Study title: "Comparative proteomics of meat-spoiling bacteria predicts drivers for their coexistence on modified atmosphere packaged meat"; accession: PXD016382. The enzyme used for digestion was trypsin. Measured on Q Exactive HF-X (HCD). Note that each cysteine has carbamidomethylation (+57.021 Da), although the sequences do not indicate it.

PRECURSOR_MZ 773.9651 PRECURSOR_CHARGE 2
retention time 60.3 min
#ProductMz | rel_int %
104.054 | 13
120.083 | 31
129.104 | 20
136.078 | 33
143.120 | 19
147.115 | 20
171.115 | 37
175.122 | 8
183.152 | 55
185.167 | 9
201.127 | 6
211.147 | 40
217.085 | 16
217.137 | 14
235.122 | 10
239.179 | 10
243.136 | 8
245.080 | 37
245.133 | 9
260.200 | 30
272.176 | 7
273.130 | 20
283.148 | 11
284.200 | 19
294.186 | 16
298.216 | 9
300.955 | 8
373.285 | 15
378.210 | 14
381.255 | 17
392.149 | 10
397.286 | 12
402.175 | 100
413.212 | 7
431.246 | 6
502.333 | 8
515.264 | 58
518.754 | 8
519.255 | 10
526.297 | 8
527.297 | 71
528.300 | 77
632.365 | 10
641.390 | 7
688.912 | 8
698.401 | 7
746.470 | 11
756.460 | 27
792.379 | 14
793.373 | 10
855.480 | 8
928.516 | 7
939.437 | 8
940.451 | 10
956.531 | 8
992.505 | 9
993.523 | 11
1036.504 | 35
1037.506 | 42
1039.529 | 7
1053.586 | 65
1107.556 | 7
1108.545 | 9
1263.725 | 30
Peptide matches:
#1 GILPLPTDVIPHFK	99%
Intensity explained: 37%
Bond coverage: 11 of 13
Protein: Ferredoxin (CKN69_10490, A0A2R8A138)
Protein's organism: Carnobacterium divergens
Observed mass: 1545.916 Da
Residues whose order the peaks leave open: G1-I2, D8-V9
Peak labels: 147.115 y1+, 294.186 y2+, 431.246 y3+, 528.300 y4+, 641.390 y5+, 855.480 y7+, 956.531 y8+, 1053.586 y9+, 527.297 y9++, 1263.725 y11+, 632.365 y11++, 688.912 y12++, 171.115 b2+, 284.200 b3+, 381.255 b4+, 129.104 y1-H2O+, 143.120 a2+, 526.297 internal PTDVI, 120.083 F immonium